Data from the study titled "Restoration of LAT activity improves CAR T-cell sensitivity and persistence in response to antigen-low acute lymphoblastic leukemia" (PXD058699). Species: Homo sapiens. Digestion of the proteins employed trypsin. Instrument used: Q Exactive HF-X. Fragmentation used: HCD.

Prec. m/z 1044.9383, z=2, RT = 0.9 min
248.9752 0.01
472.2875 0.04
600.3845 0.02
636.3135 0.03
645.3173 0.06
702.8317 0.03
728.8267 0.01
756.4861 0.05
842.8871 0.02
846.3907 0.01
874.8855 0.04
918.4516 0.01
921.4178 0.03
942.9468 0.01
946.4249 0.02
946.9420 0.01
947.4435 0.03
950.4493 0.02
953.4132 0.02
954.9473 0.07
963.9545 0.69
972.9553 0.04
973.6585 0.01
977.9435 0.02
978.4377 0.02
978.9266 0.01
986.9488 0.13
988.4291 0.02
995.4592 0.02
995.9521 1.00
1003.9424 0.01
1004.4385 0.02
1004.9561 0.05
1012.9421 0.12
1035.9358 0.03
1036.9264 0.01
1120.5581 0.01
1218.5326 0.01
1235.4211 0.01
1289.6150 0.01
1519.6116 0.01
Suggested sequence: LEM[Oxidation]QS[Phospho]DEEC[Carbamidomethyl]DRKPLSR [highly likely, 90%]
Modified residues: oxidation on M3, phosphorylation on S5 and carbamidomethylation on C9 | Precursor error: -1.6 ppm | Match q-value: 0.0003 | Organism: Homo sapiens | Precursor neutral mass: 2087.862 Da | Residues the ladder does not order: L1-S5, E7-D10, P13-R16
Annotation: 995.9521 -> parent-H3PO4++, 1012.9421 -> parent-CH4SO++, 645.3173 -> y10++, 756.4861 -> y6, 472.2875 -> y4, 874.8855 -> y14-H3PO4++, 702.8317 -> y11++, 1035.9358 -> parent-H2O++, 636.3135 -> y10-H2O++, 600.3845 -> y5, 1289.6150 -> y10, 1235.4211 -> b10-H3PO4, 1519.6116 -> b12-H3PO4